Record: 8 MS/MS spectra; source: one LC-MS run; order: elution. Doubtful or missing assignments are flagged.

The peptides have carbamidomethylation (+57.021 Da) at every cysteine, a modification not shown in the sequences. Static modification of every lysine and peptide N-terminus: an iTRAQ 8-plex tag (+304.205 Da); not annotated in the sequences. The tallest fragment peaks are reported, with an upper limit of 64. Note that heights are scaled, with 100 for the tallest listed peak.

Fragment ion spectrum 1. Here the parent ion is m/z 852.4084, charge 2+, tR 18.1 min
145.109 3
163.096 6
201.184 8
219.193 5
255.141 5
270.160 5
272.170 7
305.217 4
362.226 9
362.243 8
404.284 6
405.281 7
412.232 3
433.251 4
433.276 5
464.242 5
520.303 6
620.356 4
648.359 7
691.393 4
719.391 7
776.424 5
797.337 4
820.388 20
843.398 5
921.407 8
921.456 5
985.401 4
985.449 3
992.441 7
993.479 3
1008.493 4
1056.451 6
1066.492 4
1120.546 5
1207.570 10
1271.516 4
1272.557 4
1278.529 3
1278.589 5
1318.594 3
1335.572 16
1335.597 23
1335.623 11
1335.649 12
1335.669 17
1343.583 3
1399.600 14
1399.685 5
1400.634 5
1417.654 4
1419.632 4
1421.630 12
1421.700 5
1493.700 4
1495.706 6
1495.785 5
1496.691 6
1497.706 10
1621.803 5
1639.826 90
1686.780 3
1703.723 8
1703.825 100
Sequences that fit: {"GASQAGMTGYGM(ox)PR": "likely, 70%", "GASQAGM(ox)TGYGMPR": "unlikely, 20%"}
Marked peaks (first sequence): b4 (648.359) | b5 (719.391) | y2 (272.170) | a2 (405.281) | y10 (1056.451) | b3 (520.303) | b6 (776.424) | precursor-H2O²⁺ (843.398) | y13-CH4SO (1278.589) | y2-NH3 (255.141) | b2 (433.276) | b8 (1008.493)

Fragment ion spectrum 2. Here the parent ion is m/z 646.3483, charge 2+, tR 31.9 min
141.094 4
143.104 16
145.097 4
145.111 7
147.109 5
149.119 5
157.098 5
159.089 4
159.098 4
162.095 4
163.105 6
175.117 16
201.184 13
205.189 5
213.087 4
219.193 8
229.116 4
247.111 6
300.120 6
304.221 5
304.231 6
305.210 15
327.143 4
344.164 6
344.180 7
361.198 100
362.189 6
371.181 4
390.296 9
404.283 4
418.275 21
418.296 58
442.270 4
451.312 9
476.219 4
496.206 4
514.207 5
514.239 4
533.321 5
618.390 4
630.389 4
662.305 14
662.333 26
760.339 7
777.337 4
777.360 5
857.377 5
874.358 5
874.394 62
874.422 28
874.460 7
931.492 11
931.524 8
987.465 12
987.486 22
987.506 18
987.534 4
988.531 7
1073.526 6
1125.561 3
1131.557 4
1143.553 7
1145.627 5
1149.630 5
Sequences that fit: {"LPDSVDWR": "confident, 98%"}
Modifications: only the fixed ones
Bonds covered: 6 of 7
Taxon: Felis catus
Marked peaks: y2 (361.198) | y7 (874.394) | b1 (418.296) | y5 (662.333) | y1 (175.117) | whole tag (305.210) | b6 (931.492) | a1 (390.296) | y6-NH3 (760.339) | int. PDS (300.120) | y7-NH3 (857.377) | y6 (777.360) | b3 (630.389) | y3 (476.219) | Imm-W (159.089) | int. PD (213.087)

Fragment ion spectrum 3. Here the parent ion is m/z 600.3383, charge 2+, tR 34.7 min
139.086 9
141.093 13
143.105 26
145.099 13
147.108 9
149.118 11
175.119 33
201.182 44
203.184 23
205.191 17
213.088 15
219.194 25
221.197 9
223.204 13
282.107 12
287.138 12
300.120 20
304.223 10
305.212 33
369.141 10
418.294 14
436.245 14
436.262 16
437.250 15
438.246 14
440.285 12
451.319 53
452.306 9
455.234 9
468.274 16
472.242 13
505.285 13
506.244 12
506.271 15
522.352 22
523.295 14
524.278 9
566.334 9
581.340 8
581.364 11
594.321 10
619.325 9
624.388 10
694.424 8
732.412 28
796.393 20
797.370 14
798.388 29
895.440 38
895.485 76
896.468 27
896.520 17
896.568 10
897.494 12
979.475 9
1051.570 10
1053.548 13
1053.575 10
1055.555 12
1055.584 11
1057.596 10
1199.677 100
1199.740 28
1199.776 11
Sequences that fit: {"YLLAMER": "probable, 90%"}
Modifications: only the fixed ones
Bonds covered: 5 of 6
Taxon: Felis catus
Marked peaks: precursor (1199.677) | y1 (175.119) | whole tag (305.212) | y6 (732.412) | b5 (896.520) | b1 (468.274) | y2-NH3 (287.138) | a1 (440.285) | y4 (506.244) | b2 (581.364) | y5 (619.325)

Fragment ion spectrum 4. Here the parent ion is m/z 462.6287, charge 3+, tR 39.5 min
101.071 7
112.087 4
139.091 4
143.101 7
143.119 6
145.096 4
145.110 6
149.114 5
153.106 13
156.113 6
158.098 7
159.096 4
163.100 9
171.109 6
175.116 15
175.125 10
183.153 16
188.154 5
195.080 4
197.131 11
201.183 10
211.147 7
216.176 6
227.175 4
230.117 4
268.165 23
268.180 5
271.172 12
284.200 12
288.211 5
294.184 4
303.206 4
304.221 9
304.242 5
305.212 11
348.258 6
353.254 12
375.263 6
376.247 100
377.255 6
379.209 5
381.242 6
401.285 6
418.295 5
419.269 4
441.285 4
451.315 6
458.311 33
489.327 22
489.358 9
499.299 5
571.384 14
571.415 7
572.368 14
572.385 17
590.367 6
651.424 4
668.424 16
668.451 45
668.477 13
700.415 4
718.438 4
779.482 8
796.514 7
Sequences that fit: {"ALTQPLGLLR": "confident, 99%"}
Modifications: only the fixed ones
Bonds covered: 8 of 9
Taxon: Felis catus
Marked peaks: b1 (376.247) | y6 (668.451) | y4 (458.311) | int. PLG (268.165) | b2 (489.327) | y1 (175.116) | b3-H2O (572.368) | y5 (571.384) | y2-NH3 (271.172) | whole tag (305.212) | y7-NH3 (779.482) | y7 (796.514) | Imm-Q (101.071) | b3 (590.367) | y3 (401.285) | a1 (348.258) | y6-NH3 (651.424) | int. LL (227.175) | y4-NH3 (441.285) | b4-H2O (700.415) | b4 (718.438) | Imm-R-NH3 (112.087)

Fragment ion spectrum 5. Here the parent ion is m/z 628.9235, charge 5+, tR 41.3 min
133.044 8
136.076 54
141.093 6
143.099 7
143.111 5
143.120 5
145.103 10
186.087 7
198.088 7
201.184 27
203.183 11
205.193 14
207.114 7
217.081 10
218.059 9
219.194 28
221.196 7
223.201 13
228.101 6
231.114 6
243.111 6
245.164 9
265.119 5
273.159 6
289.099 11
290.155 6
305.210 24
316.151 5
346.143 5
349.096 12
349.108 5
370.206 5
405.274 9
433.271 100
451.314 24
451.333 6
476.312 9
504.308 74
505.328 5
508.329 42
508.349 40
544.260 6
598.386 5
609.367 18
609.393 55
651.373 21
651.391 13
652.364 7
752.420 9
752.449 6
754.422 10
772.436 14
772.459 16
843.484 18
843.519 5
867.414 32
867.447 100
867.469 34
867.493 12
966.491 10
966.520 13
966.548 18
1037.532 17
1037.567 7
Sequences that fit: {"QAFTDVATGSLGQGLGAACGMAYTGK": "probable, 90%"}
Modifications: only the fixed ones
Bonds covered: 12 of 25
Taxon: Felis catus
Marked peaks: b5 (867.447) | b1 (433.271) | b2 (504.308) | y3 (609.393) | Imm-Y (136.076) | y2 (508.349) | y1 (451.314) | b3 (651.373) | y5 (843.484) | y4 (772.459) | b6 (966.520) | int. ACG (289.099) | int. TD (217.081) | int. CG (218.059) | a2 (476.312) | b4 (752.420) | a1 (405.274) | Imm-C(cam) (133.044) | int. GQ (186.087) | b7 (1037.567) | int. YT (265.119) | int. TDV (316.151)

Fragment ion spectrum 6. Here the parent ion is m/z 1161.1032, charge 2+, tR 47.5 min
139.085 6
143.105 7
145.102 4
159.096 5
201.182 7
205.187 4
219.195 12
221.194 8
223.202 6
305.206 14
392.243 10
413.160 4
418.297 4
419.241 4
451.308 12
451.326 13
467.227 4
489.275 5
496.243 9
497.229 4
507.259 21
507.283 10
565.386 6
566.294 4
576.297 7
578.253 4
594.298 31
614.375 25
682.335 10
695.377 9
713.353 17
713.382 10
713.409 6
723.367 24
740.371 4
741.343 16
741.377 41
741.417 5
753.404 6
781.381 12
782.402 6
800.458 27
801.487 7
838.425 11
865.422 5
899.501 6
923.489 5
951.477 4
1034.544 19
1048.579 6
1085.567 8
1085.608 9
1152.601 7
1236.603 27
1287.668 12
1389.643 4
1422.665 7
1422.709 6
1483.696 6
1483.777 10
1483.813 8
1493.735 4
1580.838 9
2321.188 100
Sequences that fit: {"SDSFPPVSDWVWYK": "confident, 99%"}
Modifications: only the fixed ones
Bonds covered: 9 of 13
Marked peaks: precursor (2321.188) | b4 (741.377) | b3 (594.298) | b9 (1236.603) | y3 (800.458) | y2 (614.375) | b4-H2O (723.367) | b7 (1034.544) | y7 (1287.668) | b5 (838.425) | b1 (392.243) | y9 (1483.777) | y10 (1580.838) | y5 (1085.608) | b3-H2O (576.297) | precursor-NH3²⁺ (1152.601) | b10 (1422.665) | y10-NH3²⁺ (782.402)

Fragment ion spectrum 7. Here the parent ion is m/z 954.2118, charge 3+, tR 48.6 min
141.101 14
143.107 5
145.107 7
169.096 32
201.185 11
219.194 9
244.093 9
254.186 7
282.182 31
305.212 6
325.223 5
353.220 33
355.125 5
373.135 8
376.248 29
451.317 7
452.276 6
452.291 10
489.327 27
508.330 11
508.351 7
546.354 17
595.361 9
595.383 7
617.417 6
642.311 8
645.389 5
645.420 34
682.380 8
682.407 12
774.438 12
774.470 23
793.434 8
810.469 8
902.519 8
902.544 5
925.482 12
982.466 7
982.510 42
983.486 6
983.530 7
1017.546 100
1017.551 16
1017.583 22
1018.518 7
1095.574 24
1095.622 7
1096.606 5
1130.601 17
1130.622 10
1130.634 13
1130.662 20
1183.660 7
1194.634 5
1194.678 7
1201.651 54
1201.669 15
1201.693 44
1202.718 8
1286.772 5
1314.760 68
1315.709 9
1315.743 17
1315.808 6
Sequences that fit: {"ALGVEQDLALPAIAVIGDQSSGK": "confident, 99%"}
Modifications: only the fixed ones
Bonds covered: 19 of 22
Taxon: Felis catus
Marked peaks: b10 (1314.760) | y7 (982.510) | b4 (645.420) | int. ALPA (353.220) | int. ALP (282.182) | b1 (376.248) | b2 (489.327) | y8 (1095.574) | b5 (774.470) | b3 (546.354) | b7 (1017.551) | b9 (1201.669) | b8 (1130.634) | y6 (925.482) | y4 (682.407) | y2 (508.330) | y3 (595.361) | y5 (810.469) | int. EQD (373.135) | y5-NH3 (793.434) | b6 (902.519) | y1 (451.317) | y9 (1194.678) | b9-H2O (1183.660) | whole tag (305.212) | int. EQD-H2O (355.125)

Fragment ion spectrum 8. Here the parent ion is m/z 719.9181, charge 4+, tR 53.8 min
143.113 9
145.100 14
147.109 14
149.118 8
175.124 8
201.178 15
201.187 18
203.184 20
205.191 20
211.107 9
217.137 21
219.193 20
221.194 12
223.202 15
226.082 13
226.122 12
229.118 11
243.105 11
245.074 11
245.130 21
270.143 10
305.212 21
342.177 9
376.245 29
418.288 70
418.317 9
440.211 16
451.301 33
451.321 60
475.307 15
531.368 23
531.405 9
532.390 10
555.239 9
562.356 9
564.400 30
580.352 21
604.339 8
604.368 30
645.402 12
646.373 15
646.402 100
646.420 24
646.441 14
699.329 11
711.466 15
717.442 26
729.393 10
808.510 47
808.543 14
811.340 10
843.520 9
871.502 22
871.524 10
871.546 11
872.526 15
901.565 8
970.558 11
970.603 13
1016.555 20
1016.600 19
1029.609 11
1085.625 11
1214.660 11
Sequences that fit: {"LIDPQVDENQVLSSLLPFLK": "probable, 90%"}
Modifications: only the fixed ones
Bonds covered: 9 of 19
Taxon: Felis catus
Marked peaks: b3 (646.402) | y1 (451.321) | y4 (808.510) | y2 (564.400) | whole tag (305.212) | y3 (711.466) | b6 (970.603) | b7 (1085.625) | b8 (1214.660) | b5 (871.524) | int. NQV (342.177) | a5 (843.520)

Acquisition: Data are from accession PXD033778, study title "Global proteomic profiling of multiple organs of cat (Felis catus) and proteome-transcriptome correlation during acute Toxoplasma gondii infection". The sample was sourced from Felis catus. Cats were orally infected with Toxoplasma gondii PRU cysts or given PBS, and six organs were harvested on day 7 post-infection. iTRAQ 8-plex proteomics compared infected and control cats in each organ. Sample details: time: 7 days post-infection. For digestion, trypsin was used. Spectra were acquired on TripleTOF 5600.